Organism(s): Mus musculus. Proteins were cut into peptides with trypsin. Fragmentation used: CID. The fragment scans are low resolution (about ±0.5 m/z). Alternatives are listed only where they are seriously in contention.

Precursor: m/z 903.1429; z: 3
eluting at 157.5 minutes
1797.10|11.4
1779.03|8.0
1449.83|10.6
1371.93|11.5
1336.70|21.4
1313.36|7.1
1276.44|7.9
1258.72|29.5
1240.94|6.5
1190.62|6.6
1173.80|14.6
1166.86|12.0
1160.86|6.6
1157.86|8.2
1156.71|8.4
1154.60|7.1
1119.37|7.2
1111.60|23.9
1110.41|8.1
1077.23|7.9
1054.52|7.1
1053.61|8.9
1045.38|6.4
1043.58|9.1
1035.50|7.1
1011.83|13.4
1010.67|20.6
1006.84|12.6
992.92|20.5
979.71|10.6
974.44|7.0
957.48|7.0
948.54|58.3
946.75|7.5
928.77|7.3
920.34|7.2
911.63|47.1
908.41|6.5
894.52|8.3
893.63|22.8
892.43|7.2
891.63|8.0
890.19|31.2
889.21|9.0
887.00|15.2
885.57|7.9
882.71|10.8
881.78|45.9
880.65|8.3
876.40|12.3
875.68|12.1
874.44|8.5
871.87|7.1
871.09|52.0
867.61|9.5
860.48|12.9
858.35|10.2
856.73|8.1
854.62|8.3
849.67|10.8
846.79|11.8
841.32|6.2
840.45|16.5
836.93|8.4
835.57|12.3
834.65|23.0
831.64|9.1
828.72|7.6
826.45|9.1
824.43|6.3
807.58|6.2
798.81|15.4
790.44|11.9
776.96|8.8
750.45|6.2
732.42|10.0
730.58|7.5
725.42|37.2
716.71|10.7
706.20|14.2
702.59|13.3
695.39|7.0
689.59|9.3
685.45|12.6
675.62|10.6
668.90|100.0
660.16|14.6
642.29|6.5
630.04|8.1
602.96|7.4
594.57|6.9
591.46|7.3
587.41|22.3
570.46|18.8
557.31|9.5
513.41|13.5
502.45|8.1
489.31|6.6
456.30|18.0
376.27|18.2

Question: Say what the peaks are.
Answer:
y1 376.27
y2 513.41
y3 570.46
y4 685.45
y6 911.63
y6++ 456.30
y7 1010.67
y8 1111.60
y9 1258.72
y9++ 630.04
y10 1371.93
y13++ 880.65
b5 834.65
b6 948.54
b9 1336.70
b9++ 668.90
b10 1449.83
b10++ 725.42
b12++ 849.67
b13 1797.10
b18++ 1166.86
y14-H2O++ 928.77
b8-NH3 1156.71
b9-H2O++ 660.16
b10-H2O++ 716.71
b12-H2O++ 840.45
b13-H2O 1779.03
b13-H2O++ 890.19
y13+++ or b8++ 587.41
b5 isotope 835.57
y7 isotope 1011.83

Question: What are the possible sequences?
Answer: (tmt)-DTFLQNPQYIFTVPEDGHK(tmt)
Confidence: 99%
Other candidates: none

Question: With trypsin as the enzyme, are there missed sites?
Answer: Zero.

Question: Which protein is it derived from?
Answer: Calpain-6 (Capn6, O35646), residues 379 to 397.